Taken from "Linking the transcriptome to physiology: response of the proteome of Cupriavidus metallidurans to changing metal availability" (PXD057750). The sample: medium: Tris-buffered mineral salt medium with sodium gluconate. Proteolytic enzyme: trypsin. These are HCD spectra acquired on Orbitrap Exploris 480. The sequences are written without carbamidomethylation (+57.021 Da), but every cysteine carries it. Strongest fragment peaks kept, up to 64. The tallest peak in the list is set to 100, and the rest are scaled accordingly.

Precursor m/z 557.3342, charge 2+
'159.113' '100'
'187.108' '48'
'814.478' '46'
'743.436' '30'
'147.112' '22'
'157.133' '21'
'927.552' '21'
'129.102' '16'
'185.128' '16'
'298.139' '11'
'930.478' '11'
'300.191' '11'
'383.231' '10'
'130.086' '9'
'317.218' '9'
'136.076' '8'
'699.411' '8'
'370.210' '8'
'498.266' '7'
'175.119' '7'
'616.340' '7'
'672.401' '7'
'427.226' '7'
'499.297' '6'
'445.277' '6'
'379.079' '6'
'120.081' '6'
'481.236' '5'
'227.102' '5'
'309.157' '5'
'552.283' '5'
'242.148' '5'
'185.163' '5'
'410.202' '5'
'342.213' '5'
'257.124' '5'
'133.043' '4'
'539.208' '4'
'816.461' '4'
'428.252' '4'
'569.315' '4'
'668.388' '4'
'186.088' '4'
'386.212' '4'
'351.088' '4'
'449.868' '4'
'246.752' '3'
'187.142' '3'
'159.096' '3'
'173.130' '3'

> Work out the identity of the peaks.
147.112 is y1; 317.218 is y3; 445.277 is y4; 672.401 is y6; 743.436 is y7; 814.478 is y8; 927.552 is y9; 187.108 is b2; 300.191 is b3; 129.102 is y1-H2O; 130.086 is y1-NH3; 428.252 is y4-NH3; 159.113 is a2; 157.133 is IA-CO internal; 185.128 is IA internal; 186.088 is AN internal; 242.148 is LQ internal; 257.124 is AAN internal; 370.210 is IAAN internal; 427.226 is ANLQ internal

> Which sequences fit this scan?
SVIAANLQAVK (near certain)

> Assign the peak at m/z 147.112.
The peak at m/z 147.112 is assigned to y1, which represents the last residue (K), charge 1+.